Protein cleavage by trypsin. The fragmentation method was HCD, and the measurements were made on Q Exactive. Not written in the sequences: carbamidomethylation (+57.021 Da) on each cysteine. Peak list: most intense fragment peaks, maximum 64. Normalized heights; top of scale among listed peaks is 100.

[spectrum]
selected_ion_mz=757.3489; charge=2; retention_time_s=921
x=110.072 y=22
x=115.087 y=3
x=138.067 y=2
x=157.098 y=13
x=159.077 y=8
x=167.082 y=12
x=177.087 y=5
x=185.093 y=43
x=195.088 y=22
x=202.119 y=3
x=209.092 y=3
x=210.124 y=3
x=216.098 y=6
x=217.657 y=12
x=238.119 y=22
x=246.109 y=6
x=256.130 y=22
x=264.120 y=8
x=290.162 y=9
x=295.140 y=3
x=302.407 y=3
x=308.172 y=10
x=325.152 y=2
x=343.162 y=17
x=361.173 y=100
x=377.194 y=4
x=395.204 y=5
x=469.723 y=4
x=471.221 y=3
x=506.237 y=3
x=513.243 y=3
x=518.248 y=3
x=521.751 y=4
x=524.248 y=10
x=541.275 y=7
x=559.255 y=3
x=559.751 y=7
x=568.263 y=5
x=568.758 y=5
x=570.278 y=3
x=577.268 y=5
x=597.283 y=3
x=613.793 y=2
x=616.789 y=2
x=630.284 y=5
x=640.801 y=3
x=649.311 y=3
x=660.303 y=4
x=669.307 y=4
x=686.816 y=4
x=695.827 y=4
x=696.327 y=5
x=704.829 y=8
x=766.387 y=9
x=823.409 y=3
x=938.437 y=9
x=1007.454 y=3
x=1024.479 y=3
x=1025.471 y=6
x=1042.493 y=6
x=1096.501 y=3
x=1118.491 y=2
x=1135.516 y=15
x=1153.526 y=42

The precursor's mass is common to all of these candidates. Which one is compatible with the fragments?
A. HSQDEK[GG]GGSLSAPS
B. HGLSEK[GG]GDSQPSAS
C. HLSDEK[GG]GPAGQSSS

Option B. b and y ions matched to peaks: 4 for A, 18 for B and 1 for C.

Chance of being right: 0.99
Fragment annotation: 110.072 (H immonium), 157.098 (internal PS-CO), 159.077 (y2-H2O), 167.082 (internal PS-H2O), 177.087 (y2), 185.093 (internal PS), 195.088 (b2), 216.098 (internal SQ), 238.119 (internal PSA-H2O), 246.109 (y3-H2O), 256.130 (internal PSA), 264.120 (y3), 290.162 (b3-H2O), 308.172 (b3), 343.162 (y4-H2O), 361.173 (y4), 377.194 (b4-H2O), 395.204 (b4), 469.723 (b8^2), 471.221 (y5-H2O), 506.237 (b5-H2O), 513.243 (b9^2), 524.248 (b5), 568.263 (b10-H2O^2), 568.758 (b10-NH3^2), 577.268 (b10^2), 616.789 (b11-H2O^2), 660.303 (y12^2), 669.307 (b12^2), 695.827 (b13-H2O^2), 696.327 (b13-H2O^2 iso1), 704.829 (b13^2), 766.387 (b6), 823.409 (b7), 938.437 (b8), 1007.454 (b9-H2O), 1025.471 (b9), 1135.516 (b10-H2O), 1153.526 (b10)